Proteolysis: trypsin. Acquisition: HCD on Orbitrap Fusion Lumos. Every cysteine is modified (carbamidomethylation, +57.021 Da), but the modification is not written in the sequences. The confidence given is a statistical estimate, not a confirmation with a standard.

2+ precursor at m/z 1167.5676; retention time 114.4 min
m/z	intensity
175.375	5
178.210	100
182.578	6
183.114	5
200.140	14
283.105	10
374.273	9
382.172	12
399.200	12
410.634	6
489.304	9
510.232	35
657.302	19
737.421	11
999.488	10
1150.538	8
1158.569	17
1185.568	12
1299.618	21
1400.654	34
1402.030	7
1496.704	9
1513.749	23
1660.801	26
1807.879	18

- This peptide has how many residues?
  20 residues in total.

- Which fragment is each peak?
  374.273 [y3] | 489.304 [y4] | 737.421 [y6] | 999.488 [y8] | 1185.568 [y10] | 1299.618 [y11] | 1400.654 [y12] | 1513.749 [y13] | 1660.801 [y14] | 1807.879 [y15] | 399.200 [b4] | 1496.704 [y13-NH3] | 382.172 [b4-NH3] | 510.232 [b5-NH3] | 657.302 [b6-NH3] | 200.140 [a2] | 1158.569 [parent-H2O^2+]

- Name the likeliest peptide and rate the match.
  1) QVGNQFFLTNGEMMTFDKVK | 99%

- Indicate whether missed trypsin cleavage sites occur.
  Uncut after K18; total 1.

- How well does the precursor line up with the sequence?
  The calculated m/z is 1167.5665, so the error is +1.0 ppm.

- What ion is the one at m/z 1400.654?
  The peak at m/z 1400.654 belongs to y12, i.e. the last 12 residues (TNGEMMTFDKVK), charge 1+.

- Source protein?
  Mannose-binding protein C (EGK_19851, G7N2G0), residues 133 to 152.